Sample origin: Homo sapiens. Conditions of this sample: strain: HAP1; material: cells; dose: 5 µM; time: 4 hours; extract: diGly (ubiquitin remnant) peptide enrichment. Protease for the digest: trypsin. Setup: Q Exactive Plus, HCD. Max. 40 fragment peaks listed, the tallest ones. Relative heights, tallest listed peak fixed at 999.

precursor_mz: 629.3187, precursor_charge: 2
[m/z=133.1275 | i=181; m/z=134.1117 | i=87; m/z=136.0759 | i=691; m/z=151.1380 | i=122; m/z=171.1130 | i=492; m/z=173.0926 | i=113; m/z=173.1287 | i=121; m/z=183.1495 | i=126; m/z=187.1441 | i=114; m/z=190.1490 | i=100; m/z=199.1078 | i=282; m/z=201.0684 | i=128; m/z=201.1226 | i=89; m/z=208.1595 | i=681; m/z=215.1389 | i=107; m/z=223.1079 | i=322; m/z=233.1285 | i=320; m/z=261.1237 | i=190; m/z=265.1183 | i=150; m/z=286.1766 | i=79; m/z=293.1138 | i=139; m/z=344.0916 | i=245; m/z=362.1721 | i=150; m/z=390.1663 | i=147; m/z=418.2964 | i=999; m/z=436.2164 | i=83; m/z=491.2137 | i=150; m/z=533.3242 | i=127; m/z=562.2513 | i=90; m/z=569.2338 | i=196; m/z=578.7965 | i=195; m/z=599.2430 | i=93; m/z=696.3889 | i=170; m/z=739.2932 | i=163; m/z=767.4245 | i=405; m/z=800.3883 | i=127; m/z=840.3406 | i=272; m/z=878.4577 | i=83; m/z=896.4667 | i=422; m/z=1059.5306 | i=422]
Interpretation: TPYEAYDPIGK(+4.03)
Certainty: 0.99
Modified residues: a SILAC label on K11 | Elemental formula: C58H80[2H]4N12O19 | Theoretical neutral mass: 1256.6227 Da | Share of listed intensity explained: 79% | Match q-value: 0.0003 | From protein: Kin of IRRE-like protein 1 (KIRREL1, Q96J84) | Measured neutral mass: 1256.623 Da | Residues the ladder does not order: P8-I9
Identified fragments:
[m/z=133.1275 | i=181 | assignment=y1-H2O; m/z=134.1117 | i=87 | assignment=y1-NH3; m/z=136.0759 | i=691 | assignment=immonium Y; m/z=151.1380 | i=122 | assignment=y1; m/z=171.1130 | i=492 | assignment=a2; m/z=173.0926 | i=113 | assignment=unassigned; m/z=173.1287 | i=121 | assignment=unassigned; m/z=183.1495 | i=126 | assignment=unassigned; m/z=187.1441 | i=114 | assignment=unassigned; m/z=190.1490 | i=100 | assignment=y2-H2O; m/z=199.1078 | i=282 | assignment=b2; m/z=201.0684 | i=128 | assignment=unassigned; m/z=201.1226 | i=89 | assignment=unassigned; m/z=208.1595 | i=681 | assignment=y2; m/z=215.1389 | i=107 | assignment=unassigned; m/z=223.1079 | i=322 | assignment=unassigned; m/z=233.1285 | i=320 | assignment=PY-CO internal; m/z=261.1237 | i=190 | assignment=PY internal; m/z=265.1183 | i=150 | assignment=YE-CO internal; m/z=286.1766 | i=79 | assignment=unassigned; m/z=293.1138 | i=139 | assignment=YE internal; m/z=344.0916 | i=245 | assignment=unassigned; m/z=362.1721 | i=150 | assignment=b3; m/z=390.1663 | i=147 | assignment=PYE internal; m/z=418.2964 | i=999 | assignment=y4; m/z=436.2164 | i=83 | assignment=unassigned; m/z=491.2137 | i=150 | assignment=b4; m/z=533.3242 | i=127 | assignment=y5; m/z=562.2513 | i=90 | assignment=b5; m/z=569.2338 | i=196 | assignment=unassigned; m/z=578.7965 | i=195 | assignment=y10++; m/z=599.2430 | i=93 | assignment=unassigned; m/z=696.3889 | i=170 | assignment=y6; m/z=739.2932 | i=163 | assignment=PYEAYD internal; m/z=767.4245 | i=405 | assignment=y7; m/z=800.3883 | i=127 | assignment=unassigned; m/z=840.3406 | i=272 | assignment=b7; m/z=878.4577 | i=83 | assignment=y8-H2O; m/z=896.4667 | i=422 | assignment=y8; m/z=1059.5306 | i=422 | assignment=y9]